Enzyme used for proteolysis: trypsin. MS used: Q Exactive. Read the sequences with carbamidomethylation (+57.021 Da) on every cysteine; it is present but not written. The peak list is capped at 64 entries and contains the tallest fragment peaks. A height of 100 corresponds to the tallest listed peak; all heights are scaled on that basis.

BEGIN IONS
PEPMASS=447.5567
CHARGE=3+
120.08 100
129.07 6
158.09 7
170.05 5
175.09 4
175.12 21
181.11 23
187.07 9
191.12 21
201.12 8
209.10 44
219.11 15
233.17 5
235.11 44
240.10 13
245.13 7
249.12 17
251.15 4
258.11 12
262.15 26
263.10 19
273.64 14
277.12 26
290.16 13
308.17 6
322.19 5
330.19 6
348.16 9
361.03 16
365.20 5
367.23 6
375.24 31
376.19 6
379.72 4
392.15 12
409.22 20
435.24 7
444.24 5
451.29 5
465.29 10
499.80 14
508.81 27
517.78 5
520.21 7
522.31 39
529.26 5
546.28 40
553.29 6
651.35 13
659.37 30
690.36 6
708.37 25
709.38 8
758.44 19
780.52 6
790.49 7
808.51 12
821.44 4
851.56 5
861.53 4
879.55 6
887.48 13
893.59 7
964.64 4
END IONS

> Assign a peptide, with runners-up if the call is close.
{"DFEQIGEFLSR": "almost certain, 99%"}

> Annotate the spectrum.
{"y1": 175.12, "y2": 262.15, "y3": 375.24, "y4": 522.31, "y5": 651.35, "y6": 708.37, "b2": 263.10, "b3": 392.15, "b4": 520.21, "y1-NH3": 158.09, "y2-NH3": 245.13, "y6-H2O": 690.36, "a2": 235.11, "F immonium": 120.08}

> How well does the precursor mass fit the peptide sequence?
The theoretical m/z is 447.5542, which gives an error of +5.5 ppm.

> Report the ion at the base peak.
The peak at m/z 120.08 is F immonium: the immonium ion of phenylalanine.

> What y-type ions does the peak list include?
y1, y2, y3, y4, y5 and y6.